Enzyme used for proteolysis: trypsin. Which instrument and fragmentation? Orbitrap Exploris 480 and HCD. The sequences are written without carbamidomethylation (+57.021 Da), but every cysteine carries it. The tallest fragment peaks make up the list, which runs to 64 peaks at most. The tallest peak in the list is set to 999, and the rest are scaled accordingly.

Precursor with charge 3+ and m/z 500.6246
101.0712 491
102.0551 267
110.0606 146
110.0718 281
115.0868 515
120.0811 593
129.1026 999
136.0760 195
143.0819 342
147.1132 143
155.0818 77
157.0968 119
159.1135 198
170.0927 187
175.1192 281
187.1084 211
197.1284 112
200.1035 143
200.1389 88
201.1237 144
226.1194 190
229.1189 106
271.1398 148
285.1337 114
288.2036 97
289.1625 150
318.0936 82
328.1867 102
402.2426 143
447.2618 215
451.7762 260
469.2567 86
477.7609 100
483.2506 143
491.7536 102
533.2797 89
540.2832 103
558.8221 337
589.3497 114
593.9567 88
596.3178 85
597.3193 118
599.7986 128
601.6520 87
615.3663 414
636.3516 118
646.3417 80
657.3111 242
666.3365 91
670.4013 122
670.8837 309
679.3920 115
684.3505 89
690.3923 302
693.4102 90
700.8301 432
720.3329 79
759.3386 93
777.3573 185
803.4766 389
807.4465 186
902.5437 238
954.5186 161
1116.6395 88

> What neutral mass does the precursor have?
First m/z − 1.00728, then × 3: 1498.852 Da.

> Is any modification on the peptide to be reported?
Negative.

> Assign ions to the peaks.
y1+ +R: 175.1192
y6+: 690.3923
y7+ +L: 803.4766
y7++: 402.2426
y8+ +V: 902.5437
y8++: 451.7762
y10+ +DV: 1116.6395
y10++: 558.8221
y11++ +L: 615.3663
y12++ +Q: 679.3920
b2+ +AA: 143.0819
b3+ +Q: 271.1398
y12-NH3++: 670.8837
a2+: 115.0868
int(LDV): 328.1867
imm Q: 101.0712

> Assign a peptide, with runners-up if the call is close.
AAQLDVVLTNKTAR (very strong)